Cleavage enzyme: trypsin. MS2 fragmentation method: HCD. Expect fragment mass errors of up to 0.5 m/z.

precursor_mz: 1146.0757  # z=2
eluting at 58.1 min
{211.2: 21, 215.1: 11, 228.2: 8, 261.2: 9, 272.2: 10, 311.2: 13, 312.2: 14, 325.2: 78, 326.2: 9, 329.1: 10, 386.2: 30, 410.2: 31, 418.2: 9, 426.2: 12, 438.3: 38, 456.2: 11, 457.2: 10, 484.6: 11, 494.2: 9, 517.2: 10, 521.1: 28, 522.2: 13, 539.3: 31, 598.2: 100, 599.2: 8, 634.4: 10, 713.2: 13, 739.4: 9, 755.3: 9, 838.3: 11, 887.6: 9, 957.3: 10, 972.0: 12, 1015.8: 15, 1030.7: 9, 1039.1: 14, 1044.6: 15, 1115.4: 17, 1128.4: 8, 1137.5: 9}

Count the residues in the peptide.
Length: 20 residues.

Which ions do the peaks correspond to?
272.2 [y2]; 386.2 [y3]; 598.2 [y5]; 713.2 [y6]; 957.3 [y8]; 1115.4 [y10]; 1039.1 [y18²⁺]; 215.1 [b2]; 312.2 [b3]; 539.3 [b5]; 634.4 [b6-H2O]; 599.2 [y5 isotope]

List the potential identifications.
TIPLNITPYYASLMDPDNPR (0.99)

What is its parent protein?
L-lysine 2,3-aminomutase (kamA, O34676), residues 63 to 82; number of other genes with the same peptide: 1.

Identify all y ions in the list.
y2, y3, y5, y6, y8, y10 and y18.

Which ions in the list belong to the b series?
b2, b3 and b5.

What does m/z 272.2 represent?
At m/z 272.2: y2, corresponding to the last 2 residues (PR), charge 1+.